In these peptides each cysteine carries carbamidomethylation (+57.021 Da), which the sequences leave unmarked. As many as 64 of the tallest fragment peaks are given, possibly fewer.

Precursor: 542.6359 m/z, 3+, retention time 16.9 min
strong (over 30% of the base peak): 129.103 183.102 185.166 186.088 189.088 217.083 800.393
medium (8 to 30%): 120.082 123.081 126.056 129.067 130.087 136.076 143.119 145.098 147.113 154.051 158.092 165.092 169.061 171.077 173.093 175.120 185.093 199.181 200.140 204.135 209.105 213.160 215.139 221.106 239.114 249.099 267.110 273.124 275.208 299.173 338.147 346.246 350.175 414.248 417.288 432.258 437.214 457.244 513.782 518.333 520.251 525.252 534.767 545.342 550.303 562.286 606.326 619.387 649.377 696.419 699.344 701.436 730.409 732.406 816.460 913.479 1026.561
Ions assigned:
| m/z | ion |
|---|---|
| 129.10 | y1-H2O |
| 130.09 | y1-NH3 |
| 147.11 | y1 |
| 185.17 | a2 |
| 213.16 | b2 |
| 275.21 | y2 |
| 346.25 | y3 |
| 417.29 | y4 |
| 518.33 | y5 |
| 550.30 | b5 |
| 619.39 | y6 |
| 649.38 | b6 |
| 730.41 | y7-NH3 |
| 732.41 | b7-H2O |
Putative peptide: LVAHEVTEQTTAAKK 0.99
Mods: none
Molecular formula: C70H120N20O24
Precursor mass error: +4.6 ppm
Protein: LysM domain/BON superfamily protein (KsCSTR_05360, Q1Q042)
Position in protein: 214-228
Neutral mass: 1624.886 Da
Stretches of unproven order: L1-V2, A3-E5, T7-Q9

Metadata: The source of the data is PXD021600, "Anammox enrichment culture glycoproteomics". Organisms in this study: Candidatus Kuenenia stuttgartensis and Candidatus Brocadia sapporoensis. Conditions of this sample: material: enrichment culture biomass. Protein digestion was performed with trypsin. MS instrument: Q Exactive | fragmentation: HCD.